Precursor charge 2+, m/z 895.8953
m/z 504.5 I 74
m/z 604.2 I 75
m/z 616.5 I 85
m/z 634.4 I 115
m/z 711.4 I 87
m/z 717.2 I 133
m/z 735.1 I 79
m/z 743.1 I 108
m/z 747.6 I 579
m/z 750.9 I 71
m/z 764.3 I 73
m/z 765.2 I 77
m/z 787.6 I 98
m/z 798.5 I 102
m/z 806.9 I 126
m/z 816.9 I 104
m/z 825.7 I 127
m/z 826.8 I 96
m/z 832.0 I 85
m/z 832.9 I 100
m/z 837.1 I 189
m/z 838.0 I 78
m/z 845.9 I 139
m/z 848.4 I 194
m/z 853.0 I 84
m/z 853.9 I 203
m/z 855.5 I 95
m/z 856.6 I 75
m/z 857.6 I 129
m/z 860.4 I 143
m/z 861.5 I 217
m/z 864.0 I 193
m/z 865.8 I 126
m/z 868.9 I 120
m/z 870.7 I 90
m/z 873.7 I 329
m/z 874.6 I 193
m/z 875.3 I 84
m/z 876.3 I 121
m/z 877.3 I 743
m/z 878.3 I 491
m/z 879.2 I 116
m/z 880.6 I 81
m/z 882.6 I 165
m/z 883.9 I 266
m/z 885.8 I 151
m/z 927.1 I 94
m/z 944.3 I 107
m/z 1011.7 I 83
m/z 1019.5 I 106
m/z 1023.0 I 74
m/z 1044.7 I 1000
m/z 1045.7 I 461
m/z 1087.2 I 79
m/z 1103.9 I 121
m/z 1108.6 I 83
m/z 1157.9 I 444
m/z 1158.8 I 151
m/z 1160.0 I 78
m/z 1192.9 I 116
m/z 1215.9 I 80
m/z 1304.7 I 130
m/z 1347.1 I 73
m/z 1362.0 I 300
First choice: DAGDAGFLPDQQNADEK - 99%
Mods: none; Formula: C74H111N21O31; Share of listed intensity explained: 32%; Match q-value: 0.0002; Organism: Selaginella moellendorffii; Observed mass: 1789.776 Da; Stretches of unproven order: D1-D4, P9-Q12, N13-K17
Fragment annotation: 1044.7 -> y9 | 1157.9 -> y10 | 1304.7 -> y11 | 1362.0 -> y12 | 717.2 -> y13^2 | 634.4 -> b7 | 747.6 -> b8 | 1215.9 -> b12 | 616.5 -> b7-H2O | 1045.7 -> y9 13C | 1158.8 -> y10 13C

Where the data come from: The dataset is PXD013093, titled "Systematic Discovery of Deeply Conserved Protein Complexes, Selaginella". Sampled organism(s): Selaginella moellendorffii. Native extract in Tris/NaCl/NP40 buffer; SEC or triple-column ion exchange (PolyWax, PolyWax, PolyCAT) HPLC fractionation; SP3 or ultrafiltration buffer exchange, reduction/alkylation, trypsin digest, C18 desalting; 75 min data-dependent LC-MS/MS on Orbitrap Fusion/Lumos. Experimental condition: run type: fraction series; material: green tissue; extract: native protein extract, size exclusion chromatography; fraction: SEC fraction 03. Cleavage enzyme: trypsin. Instrument for these spectra: Orbitrap Fusion Lumos. Fragment masses are of low resolution, good to about 0.5 m/z.